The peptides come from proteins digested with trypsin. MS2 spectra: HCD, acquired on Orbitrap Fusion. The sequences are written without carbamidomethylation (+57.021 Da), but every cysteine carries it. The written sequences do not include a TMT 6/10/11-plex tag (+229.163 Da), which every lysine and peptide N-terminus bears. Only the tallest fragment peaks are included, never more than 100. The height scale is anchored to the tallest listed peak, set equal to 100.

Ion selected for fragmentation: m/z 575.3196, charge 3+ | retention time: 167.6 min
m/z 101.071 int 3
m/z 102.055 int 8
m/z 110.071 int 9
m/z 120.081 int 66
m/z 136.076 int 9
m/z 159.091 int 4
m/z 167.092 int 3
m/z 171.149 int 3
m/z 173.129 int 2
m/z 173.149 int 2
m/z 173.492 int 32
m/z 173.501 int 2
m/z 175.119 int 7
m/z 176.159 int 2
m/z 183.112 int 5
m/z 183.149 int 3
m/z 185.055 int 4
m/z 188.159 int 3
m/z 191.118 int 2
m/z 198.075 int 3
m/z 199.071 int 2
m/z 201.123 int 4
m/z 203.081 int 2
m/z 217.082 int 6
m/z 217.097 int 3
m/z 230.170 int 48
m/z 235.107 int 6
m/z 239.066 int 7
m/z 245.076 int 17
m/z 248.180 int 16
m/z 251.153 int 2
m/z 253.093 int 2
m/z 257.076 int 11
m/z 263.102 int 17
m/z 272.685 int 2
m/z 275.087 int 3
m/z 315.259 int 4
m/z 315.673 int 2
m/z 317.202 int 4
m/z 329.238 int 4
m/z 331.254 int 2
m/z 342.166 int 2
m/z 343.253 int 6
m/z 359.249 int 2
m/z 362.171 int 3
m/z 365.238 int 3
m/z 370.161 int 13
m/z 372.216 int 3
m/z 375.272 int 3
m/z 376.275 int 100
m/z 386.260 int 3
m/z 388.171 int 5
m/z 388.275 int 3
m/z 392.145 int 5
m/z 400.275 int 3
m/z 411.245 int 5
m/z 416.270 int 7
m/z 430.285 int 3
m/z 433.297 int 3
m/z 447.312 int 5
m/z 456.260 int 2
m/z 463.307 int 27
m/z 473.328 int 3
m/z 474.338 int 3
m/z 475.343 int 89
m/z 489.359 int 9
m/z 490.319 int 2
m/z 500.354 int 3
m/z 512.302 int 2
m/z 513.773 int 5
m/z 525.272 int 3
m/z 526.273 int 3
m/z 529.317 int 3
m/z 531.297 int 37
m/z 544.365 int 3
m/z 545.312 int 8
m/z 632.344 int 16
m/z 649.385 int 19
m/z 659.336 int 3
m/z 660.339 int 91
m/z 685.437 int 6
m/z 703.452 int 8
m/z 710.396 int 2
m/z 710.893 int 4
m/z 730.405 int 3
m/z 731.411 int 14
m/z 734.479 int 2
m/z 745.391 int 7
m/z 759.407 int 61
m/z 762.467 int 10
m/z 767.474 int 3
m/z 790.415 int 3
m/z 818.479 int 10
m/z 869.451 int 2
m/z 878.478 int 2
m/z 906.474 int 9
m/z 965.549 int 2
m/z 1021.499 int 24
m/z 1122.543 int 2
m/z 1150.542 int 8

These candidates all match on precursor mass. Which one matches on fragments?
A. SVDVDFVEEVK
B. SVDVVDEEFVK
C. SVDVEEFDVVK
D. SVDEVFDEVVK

D.

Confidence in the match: 99%
Peak labels: imm(E) (102.055); imm(F) (120.081); internal DE-CO (217.082); intact tag (230.170); internal FD-CO (235.107); internal DE (245.076); internal FD (263.102); b1 (317.202); y1-NH3 (359.249); internal VFD (362.171); y1 (376.275); a2 (388.275); internal FDE (392.145); b2 (416.270); y2 (475.343); b3 (531.297); a4 (632.344); b4 (660.339); y4-H2O (685.437); y4 (703.452); a5 (731.411); b5 (759.407); y5 (818.479); a6 (878.478); b6 (906.474); y6 (965.549); b7 (1021.499); a8 (1122.543); b8 (1150.542)